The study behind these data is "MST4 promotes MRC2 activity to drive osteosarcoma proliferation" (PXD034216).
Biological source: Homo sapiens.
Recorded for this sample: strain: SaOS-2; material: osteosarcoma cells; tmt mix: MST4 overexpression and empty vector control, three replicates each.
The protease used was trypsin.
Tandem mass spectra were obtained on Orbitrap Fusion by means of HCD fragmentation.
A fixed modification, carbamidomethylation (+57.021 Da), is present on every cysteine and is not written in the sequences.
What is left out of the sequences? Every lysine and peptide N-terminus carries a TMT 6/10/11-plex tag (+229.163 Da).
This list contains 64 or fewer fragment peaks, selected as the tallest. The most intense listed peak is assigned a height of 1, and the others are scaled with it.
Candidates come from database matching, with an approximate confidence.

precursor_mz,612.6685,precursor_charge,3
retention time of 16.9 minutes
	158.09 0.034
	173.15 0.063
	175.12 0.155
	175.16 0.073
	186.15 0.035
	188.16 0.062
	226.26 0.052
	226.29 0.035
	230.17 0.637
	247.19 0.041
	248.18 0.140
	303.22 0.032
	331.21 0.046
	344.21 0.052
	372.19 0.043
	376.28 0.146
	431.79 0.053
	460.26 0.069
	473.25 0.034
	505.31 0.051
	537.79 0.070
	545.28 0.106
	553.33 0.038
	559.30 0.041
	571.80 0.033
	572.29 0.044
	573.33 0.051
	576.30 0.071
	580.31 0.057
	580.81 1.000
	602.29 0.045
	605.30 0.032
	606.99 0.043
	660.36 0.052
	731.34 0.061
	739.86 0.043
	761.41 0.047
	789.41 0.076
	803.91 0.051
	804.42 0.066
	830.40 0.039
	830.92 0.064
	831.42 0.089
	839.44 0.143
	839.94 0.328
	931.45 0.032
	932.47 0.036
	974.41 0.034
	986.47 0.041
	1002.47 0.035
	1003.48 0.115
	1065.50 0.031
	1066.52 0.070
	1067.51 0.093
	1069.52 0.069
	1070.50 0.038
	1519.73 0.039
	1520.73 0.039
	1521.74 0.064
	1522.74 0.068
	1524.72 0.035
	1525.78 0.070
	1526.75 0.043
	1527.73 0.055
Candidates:
#1 NEEENEKEK (prob. 0.90)
Calculated mass: 1834.9881 Da | Explained intensity: 21% | Backbone bonds with an ion: 7 of 8 | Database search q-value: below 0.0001 | From protein: Proteasome adapter and scaffold protein ECM29 (ECPAS, Q5VYK3) | Protein's organism: Homo sapiens | Neutral mass: 1834.984 Da | Stretches of unproven order: N5-E6
Fragment matches: 376.28: y1+, 505.31: y2+, 431.79: y3++, 553.33: y5++, 344.21: b1+, 473.25: b2+, 602.29: b3+, 731.34: b4+, 974.41: b6+, 606.99: precursor-NH3+++, 230.17: cleaved tag